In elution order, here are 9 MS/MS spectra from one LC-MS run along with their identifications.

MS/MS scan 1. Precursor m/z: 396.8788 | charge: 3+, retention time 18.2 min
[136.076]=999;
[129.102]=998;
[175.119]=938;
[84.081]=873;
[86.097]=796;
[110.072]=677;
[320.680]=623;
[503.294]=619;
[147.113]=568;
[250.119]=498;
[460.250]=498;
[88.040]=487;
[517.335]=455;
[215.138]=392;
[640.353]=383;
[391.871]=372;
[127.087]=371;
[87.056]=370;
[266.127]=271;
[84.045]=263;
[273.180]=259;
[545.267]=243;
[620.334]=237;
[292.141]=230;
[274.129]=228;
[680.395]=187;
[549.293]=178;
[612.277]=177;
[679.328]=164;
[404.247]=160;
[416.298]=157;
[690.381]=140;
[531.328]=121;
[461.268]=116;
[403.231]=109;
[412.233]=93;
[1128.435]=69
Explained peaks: 175.119 is y1 +R | 403.231 is y3 +VE | 460.250 is y4 +G | 129.102 is b2++ +KK | 84.045 is immonium E-H2O | 84.081 is immonium K-NH3 | 88.040 is immonium D
Leading candidate: KKEEDVGVER
Confidence: high, 90%
Next best: -
Modifications: none; Calculated mass: 1187.6146 Da; Precursor error: -0.0 ppm; Measured neutral mass: 1187.615 Da

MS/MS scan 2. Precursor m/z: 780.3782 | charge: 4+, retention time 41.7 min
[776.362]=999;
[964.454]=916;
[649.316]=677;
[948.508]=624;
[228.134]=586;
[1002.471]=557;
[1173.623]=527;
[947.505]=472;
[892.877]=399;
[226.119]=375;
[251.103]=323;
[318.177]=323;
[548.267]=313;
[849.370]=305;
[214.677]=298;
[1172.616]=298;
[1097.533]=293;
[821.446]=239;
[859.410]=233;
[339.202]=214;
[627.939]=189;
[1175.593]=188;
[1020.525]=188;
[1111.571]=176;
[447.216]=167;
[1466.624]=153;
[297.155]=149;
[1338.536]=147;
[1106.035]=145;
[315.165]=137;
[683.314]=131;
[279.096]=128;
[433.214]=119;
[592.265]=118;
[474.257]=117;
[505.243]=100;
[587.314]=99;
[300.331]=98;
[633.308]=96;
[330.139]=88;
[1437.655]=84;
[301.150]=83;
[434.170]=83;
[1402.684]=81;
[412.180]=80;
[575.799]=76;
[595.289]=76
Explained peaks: 318.177 is y3 +NGK | 447.216 is y4 +E | 548.267 is y5 +T | 649.316 is y6 +T | 1338.536 is y12 | 1466.624 is y13 +K | 964.454 is y25+++ | 1002.471 is y26+++ +N | 228.134 is b2 +LN | 315.165 is b3 +S | 1111.571 is b10 | 1402.684 is b12 +YQ | 301.150 is y3-NH3 | 1437.655 is y25-NH3++ | 297.155 is b3-H2O
Leading candidate: LNSVNNRAELYQHLKEENGMETTENGK
Confidence: high, 90%
Next best: -
Modifications: none; Calculated mass: 3117.4785 Da; Precursor error: +1.7 ppm; Measured neutral mass: 3117.484 Da

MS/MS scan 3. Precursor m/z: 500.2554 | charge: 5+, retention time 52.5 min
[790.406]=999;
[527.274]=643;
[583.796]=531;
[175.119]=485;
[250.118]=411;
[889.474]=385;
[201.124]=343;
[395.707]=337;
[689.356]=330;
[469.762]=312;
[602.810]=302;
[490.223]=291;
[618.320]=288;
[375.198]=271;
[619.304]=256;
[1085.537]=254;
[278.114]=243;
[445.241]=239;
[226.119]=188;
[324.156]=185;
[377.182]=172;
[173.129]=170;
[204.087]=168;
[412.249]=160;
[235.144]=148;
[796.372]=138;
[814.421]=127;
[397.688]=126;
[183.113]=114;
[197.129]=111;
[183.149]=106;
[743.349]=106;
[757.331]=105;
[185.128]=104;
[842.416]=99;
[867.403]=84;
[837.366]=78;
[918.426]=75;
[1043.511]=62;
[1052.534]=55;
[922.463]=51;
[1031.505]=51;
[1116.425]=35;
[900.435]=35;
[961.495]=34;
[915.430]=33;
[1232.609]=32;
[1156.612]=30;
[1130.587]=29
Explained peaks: 175.119 is y1 +R | 375.198 is y3 +AE | 490.223 is y4 +D | 618.320 is y5 +K | 689.356 is y6 +A | 790.406 is y7 +T | 395.707 is y7++ | 889.474 is y8 +V | 445.241 is y8++ | 1052.534 is y9 +Y | 583.796 is y10++ +N | 1085.537 is b11 | 1232.609 is b12 +F | 226.119 is b2-H2O | 796.372 is b15-NH3++ | 173.129 is internal SL-CO | 183.113 is internal SL-H2O | 201.124 is internal SL | 250.118 is internal NY-CO | 278.114 is internal NY | 377.182 is internal VNY
Leading candidate: DKVAGHSLGYGFVNYVTAKDAER
Confidence: very high, 99%
Next best: -
Modifications: none; Calculated mass: 2496.2397 Da; Precursor error: +0.4 ppm; Measured neutral mass: 2496.241 Da

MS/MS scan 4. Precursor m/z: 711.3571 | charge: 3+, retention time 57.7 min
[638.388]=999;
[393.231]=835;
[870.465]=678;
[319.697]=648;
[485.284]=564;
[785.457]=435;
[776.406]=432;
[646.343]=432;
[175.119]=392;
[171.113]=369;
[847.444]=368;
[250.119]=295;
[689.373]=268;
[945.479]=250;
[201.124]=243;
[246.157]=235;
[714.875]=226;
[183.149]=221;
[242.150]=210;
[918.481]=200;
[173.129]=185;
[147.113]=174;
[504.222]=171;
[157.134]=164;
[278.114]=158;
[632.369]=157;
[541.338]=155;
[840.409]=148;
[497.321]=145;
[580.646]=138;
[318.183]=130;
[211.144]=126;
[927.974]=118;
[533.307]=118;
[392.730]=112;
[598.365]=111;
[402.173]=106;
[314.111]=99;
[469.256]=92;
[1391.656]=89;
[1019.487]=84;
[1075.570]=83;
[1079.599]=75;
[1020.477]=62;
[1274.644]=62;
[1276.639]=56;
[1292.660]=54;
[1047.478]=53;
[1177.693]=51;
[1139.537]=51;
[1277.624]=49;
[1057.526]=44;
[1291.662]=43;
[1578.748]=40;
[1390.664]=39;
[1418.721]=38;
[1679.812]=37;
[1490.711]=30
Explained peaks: 175.119 is y1 +R | 646.343 is y10++ | 714.875 is y11++ +H | 870.465 is y14++ +PTL | 580.646 is y14+++ | 927.974 is y15++ +D | 278.114 is b2 +NY | 1274.644 is y10-NH3 | 250.119 is a2
Leading candidate: NYDPTLHPFEVPREYVR
Confidence: high, 90%
Next best: -
Modifications: none; Calculated mass: 2131.0487 Da; Precursor error: +0.4 ppm; Measured neutral mass: 2131.049 Da

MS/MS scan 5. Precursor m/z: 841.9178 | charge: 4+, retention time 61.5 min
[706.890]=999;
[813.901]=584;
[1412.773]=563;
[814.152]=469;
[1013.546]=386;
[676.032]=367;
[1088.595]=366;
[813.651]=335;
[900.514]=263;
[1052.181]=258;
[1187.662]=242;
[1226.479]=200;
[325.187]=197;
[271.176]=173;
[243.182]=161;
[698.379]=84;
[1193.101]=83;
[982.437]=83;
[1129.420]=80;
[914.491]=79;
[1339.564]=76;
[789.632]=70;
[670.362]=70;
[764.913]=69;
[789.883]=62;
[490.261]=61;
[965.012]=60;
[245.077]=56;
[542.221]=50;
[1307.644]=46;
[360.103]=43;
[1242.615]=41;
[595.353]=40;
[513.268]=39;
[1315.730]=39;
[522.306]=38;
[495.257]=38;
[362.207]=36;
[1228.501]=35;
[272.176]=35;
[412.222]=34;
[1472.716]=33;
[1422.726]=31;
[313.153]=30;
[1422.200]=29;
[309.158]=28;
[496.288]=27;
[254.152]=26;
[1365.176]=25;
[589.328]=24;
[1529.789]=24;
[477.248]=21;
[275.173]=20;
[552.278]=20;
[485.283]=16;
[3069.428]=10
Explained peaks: 275.173 is y2 +QK | 362.207 is y3 +S | 490.261 is y5 +GA | 522.306 is y10++ | 764.913 is y14++ | 914.491 is y17++ +GNK | 965.012 is y18++ +T | 1013.546 is y19++ +P | 676.032 is y19+++ | 1193.101 is y22++ +DED | 1242.615 is y23++ +V | 1052.181 is y29+++ | 1339.564 is b12 | 309.158 is internal PPN | 313.153 is internal PNT | 360.103 is internal DED | 542.221 is internal PNTND
Leading candidate: LPPNTNDEVDEDPTGNKALWDRGLLNGASQK
Confidence: high, 90%
Next best: -
Modifications: none; Calculated mass: 3363.6331 Da; Precursor error: +2.7 ppm; Measured neutral mass: 3363.642 Da

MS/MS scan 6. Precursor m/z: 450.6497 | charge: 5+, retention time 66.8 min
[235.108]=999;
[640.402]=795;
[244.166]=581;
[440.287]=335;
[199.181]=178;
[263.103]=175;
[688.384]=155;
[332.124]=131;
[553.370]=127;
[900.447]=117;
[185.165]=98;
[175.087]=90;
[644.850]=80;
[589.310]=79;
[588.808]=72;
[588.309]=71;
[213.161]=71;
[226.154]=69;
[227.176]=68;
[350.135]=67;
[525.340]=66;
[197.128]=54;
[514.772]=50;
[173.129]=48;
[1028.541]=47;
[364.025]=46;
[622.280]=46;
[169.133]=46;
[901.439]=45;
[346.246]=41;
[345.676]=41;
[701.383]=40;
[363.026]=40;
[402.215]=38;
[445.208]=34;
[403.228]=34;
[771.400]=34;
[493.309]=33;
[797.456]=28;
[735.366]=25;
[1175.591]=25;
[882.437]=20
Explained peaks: 346.246 is y3 +AKK | 493.309 is y4 +F | 771.400 is y6 +DY | 900.447 is y7 +E | 1028.541 is y8 +K | 514.772 is y8++ | 1175.591 is y9 +F | 588.309 is y9++ | 644.850 is y10++ +L | 701.383 is y11++ +I | 622.280 is b5 | 735.366 is b6 +L | 882.437 is y7-H2O | 588.808 is y9++ isotope | 589.310 is y9++ 2nd isotope
Leading candidate: YKDTNLLILFKEDYFAKK
Confidence: high, 90%
Next best: -
Modifications: none; Calculated mass: 2248.2144 Da; Precursor error: -1.0 ppm; Measured neutral mass: 2248.212 Da

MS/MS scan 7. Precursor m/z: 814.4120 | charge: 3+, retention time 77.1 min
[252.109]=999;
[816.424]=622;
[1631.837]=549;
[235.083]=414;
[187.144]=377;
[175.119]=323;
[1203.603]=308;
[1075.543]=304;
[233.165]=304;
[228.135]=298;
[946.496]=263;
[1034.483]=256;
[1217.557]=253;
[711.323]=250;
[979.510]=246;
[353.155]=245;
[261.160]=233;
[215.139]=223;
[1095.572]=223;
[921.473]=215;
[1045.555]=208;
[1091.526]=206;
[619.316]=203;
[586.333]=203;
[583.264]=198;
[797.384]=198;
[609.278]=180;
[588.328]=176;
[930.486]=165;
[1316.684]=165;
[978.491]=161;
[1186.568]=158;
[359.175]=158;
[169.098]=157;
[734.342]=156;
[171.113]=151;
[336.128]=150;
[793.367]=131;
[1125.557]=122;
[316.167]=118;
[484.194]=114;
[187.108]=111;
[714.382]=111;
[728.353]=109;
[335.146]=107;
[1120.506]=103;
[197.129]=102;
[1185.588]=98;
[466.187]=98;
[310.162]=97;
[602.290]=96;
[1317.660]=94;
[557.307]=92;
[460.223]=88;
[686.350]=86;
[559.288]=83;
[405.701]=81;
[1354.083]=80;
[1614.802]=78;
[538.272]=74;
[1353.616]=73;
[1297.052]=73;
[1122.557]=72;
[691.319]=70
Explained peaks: 619.316 is y5 | 310.162 is y5++ | 734.342 is y6 +D | 946.496 is y8 +LV | 1075.543 is y9 +E | 538.272 is y9++ | 1203.603 is y10 +Q | 1316.684 is y11 +L | 1631.837 is y14 +PAF | 816.424 is y14++ | 979.510 is y17++ +VQV | 1095.572 is y19++ +TM | 252.109 is b2 +NH | 353.155 is b3 +T | 484.194 is b4 +M | 583.264 is b5 +V | 711.323 is b6 +Q | 405.701 is b7++ +V | 978.491 is b9 +PA | 1125.557 is b10 +F | 1185.588 is y10-H2O | 1186.568 is y10-NH3 | 1614.802 is y14-NH3 | 921.473 is y16-NH3++ | 235.083 is b2-NH3 | 335.146 is b3-H2O | 336.128 is b3-NH3 | 466.187 is b4-H2O | 793.367 is b7-NH3 | 169.098 is internal PA | 197.129 is internal VP | 228.135 is internal VQ | 233.165 is internal FL-CO | 261.160 is internal FL | 316.167 is internal PAF | 359.175 is internal MVQ | 460.223 is internal TMVQ | 557.307 is internal PAFLQ | 686.350 is internal PAFLQE
Leading candidate: NHTMVQVPAFLQELVDRDNSK
Confidence: very high, 99%
Next best: -
Modifications: none; Calculated mass: 2440.2169 Da; Precursor error: -1.1 ppm; Measured neutral mass: 2440.214 Da

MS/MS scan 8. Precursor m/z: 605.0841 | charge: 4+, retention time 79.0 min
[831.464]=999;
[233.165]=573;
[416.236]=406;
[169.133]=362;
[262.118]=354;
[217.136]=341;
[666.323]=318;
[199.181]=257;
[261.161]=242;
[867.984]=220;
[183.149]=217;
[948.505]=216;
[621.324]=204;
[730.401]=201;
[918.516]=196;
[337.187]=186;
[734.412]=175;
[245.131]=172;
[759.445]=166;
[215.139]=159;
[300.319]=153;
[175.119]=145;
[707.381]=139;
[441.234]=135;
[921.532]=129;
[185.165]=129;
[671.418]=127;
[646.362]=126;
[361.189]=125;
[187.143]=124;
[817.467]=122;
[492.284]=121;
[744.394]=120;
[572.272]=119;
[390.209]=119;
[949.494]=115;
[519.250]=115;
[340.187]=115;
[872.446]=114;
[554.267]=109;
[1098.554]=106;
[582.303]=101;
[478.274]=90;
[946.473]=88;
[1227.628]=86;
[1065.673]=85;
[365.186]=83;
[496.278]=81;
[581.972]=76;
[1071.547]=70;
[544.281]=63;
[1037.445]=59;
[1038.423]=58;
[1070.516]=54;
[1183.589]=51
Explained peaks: 492.284 is y4 | 621.324 is y5 +E | 734.412 is y6 +L | 831.464 is y7 +P | 416.236 is y7++ | 261.161 is b2 +FL | 646.362 is b5 +KEQ | 759.445 is b6 +I | 744.394 is b12++ | 233.165 is a2 | 340.187 is internal PLE | 441.234 is internal PLET | 572.272 is internal PLETM
Leading candidate: FLKEQIKLDEGWVPLETMIK
Confidence: high, 90%
Next best: -
Modifications: none; Calculated mass: 2416.3076 Da; Precursor error: -0.1 ppm; Measured neutral mass: 2416.307 Da

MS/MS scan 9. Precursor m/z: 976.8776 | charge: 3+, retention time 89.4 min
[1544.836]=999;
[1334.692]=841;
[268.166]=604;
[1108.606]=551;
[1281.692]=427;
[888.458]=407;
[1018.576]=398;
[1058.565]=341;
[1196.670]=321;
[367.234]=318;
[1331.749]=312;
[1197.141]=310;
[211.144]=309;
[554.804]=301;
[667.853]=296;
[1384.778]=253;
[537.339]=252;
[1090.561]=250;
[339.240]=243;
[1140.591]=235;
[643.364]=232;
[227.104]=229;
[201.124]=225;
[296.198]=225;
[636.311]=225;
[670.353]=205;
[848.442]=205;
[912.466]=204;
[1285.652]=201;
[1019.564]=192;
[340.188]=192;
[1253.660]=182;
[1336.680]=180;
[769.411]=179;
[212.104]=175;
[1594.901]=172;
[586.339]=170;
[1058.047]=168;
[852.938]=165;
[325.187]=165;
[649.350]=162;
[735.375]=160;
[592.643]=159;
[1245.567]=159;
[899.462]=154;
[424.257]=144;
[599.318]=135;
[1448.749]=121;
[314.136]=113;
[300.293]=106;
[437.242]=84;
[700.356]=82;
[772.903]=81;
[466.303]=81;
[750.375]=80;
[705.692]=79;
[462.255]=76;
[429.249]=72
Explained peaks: 462.255 is y4 | 599.318 is y5 +H | 670.353 is y6 +A | 769.411 is y7 +V | 1108.606 is y10 +PLE | 554.804 is y10++ | 1334.692 is y12 +PE | 667.853 is y12++ | 1544.836 is y14 +PL | 1090.561 is y20++ | 1196.670 is y22++ +LV | 1281.692 is y24++ +GI | 268.166 is b3 +APV | 367.234 is b4 +V | 424.257 is b5 +G | 537.339 is b6 +I | 586.339 is b12++ | 643.364 is b13++ +N | 1384.778 is b14 +V | 1594.901 is b16 +PL | 339.240 is a4 | 201.124 is internal LS | 211.144 is internal PL | 227.104 is internal PE | 296.198 is internal PVV | 340.188 is internal LPE | 437.242 is internal PLPE | 466.303 is internal PVVGI
Leading candidate: APVVGILVLDGHNVPLPEPLEVAHDLSK
Confidence: very high, 99%
Next best: -
Modifications: none; Calculated mass: 2927.6120 Da; Precursor error: -0.4 ppm; Measured neutral mass: 2927.611 Da

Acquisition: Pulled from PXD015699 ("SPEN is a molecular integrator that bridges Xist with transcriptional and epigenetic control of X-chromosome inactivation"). Sample: Mus musculus. Nuclear extracts from 50 million cells, sonication and Benzonase digestion, overnight GFP-trap magnetic agarose immunoprecipitation, five washes. Sample details: material: nuclear extract; extract: GFP-trap immunoprecipitate. The protein sample was treated with trypsin for digestion. The peptide ions were fragmented by HCD; the mass spectrometer was Q Exactive HF-X.